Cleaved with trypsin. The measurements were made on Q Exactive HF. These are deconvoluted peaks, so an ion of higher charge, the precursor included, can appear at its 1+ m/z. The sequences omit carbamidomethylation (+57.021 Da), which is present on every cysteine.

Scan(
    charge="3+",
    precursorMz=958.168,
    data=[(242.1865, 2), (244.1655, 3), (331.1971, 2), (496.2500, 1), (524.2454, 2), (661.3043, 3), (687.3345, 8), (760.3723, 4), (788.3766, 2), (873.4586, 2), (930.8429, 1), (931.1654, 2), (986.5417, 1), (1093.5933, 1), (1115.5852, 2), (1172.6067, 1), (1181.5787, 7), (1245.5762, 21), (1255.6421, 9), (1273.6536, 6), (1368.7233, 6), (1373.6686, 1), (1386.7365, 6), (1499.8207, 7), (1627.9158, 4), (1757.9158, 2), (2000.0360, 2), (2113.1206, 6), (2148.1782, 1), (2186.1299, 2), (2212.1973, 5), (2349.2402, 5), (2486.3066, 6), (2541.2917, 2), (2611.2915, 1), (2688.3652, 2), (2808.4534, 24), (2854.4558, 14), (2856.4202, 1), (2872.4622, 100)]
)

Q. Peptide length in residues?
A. 27 amino acid residues.

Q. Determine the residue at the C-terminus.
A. Lysine, written K.

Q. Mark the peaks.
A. 1245.5762 is y12, 1255.6421 is b12-H2O, 687.3345 is y7, 1499.8207 is b14, 1181.5787 is y12-CH4SO, 1386.7365 is b13, 1368.7233 is b13-H2O, 2113.1206 is y20, 2486.3066 is y23, 1273.6536 is b12, 2349.2402 is y22, 2212.1973 is y21, 1627.9158 is b15, 760.3723 is b7, 661.3043 is b6, 244.1655 is y2, 2688.3652 is y25, 331.1971 is y3, 2000.0360 is y19, 1115.5852 is b10, 524.2454 is b5, 1757.9158 is y17, 873.4586 is b8, 788.3766 is y8, 242.1865 is int. LK, 496.2500 is a5, 986.5417 is b9, 2148.1782 is y21-CH4SO, 1373.6686 is y13, 1093.5933 is b20++, 1172.6067 is b11

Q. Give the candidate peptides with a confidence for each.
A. {"ALSDHHVLLEGTLLKPNM(ox)VTPGSDSPK": "99%"}

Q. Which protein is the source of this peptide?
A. Fructose-bisphosphate aldolase 8, cytosolic (FBA8, Q9LF98), residues 211 to 237 (other genes whose proteins hold it: 2).

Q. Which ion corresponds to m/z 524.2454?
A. The peak at m/z 524.2454 is assigned to b5, which represents the first 5 residues (ALSDH), charge 1+.